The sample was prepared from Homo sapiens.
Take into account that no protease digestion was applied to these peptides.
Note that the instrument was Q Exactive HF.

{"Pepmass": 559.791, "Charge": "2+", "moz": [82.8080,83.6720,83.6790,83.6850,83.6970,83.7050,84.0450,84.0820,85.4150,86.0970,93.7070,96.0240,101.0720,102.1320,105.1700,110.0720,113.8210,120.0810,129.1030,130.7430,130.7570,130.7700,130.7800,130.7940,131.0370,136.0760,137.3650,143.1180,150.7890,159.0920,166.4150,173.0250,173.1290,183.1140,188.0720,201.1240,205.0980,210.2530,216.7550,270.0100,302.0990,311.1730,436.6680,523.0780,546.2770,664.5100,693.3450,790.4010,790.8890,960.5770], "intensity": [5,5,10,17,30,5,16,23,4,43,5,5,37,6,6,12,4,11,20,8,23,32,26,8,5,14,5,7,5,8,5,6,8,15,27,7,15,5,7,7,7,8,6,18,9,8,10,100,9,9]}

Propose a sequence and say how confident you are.
VTQPFGQRW
Estimated probability: 0.99

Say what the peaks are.
m/z 790.4010: y6
m/z 101.0720: Imm-Q
m/z 84.0450: Imm-Q-NH3
m/z 183.1140: b2-H2O
m/z 205.0980: y1
m/z 120.0810: Imm-F
m/z 693.3450: y5
m/z 546.2770: y4
m/z 311.1730: b3-H2O
m/z 173.1290: a2
m/z 159.0920: Imm-W
m/z 201.1240: b2